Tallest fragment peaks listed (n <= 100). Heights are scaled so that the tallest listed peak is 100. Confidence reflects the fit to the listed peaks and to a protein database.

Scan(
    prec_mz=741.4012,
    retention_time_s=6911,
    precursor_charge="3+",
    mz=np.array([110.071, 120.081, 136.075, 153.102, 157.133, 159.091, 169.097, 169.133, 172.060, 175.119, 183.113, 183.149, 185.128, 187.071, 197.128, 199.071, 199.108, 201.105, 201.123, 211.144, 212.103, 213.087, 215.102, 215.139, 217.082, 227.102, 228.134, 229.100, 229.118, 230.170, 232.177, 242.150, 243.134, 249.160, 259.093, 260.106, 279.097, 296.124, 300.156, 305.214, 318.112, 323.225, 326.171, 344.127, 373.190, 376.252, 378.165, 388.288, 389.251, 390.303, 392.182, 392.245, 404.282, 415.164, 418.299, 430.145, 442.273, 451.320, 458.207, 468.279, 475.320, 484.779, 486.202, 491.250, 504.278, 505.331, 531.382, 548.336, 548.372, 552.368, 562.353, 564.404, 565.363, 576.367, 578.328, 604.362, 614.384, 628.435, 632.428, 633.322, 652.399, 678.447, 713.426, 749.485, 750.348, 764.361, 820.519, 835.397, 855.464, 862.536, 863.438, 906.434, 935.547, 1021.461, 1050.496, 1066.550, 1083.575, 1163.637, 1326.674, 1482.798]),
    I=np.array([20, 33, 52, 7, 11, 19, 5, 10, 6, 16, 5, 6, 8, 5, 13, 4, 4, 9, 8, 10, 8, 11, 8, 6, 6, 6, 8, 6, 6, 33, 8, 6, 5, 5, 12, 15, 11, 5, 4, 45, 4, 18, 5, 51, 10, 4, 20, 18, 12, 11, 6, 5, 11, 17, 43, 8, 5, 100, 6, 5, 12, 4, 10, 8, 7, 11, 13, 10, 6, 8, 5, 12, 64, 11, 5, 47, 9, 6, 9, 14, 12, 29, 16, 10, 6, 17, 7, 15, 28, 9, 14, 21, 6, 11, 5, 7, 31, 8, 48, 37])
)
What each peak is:
136.075 → imm Y
215.102 → b2
305.214 → intact tag
318.112 → internal MDA
344.127 → internal PMD
373.190 → internal IMQ
378.165 → b3
392.182 → internal DYI
415.164 → internal PMDA
451.320 → y1
468.279 → y6 2+
486.202 → internal PMDAA
491.250 → b4
548.336 → y2-NH3
565.363 → y2
678.447 → y3
749.485 → y4
750.348 → b6
820.519 → y5
863.438 → b7
935.547 → y6
1163.637 → y8
ID: VDYIMQLPVPMDAALNK[TMTpro]
Match probability: 0.99
Elemental formula: C94[13C]7H165N21[15N]2O28S2; Calculated monoisotopic mass: 2221.1811 Da; Precursor mass error: +0.3 ppm; Intensity explained: 34%; Cleavages seen: 12 of 16; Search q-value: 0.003; Stretches of unproven order: V1-D2, M5-Q6, P8-V9, P10-M11

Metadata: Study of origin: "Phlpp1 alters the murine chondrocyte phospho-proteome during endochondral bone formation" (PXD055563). The sample originates from Mus musculus. The sample: material: chondrocytes; extract: total protein (unenriched); fraction: 07. Proteolytic enzyme: trypsin. Instrument for these spectra: Orbitrap Fusion Lumos.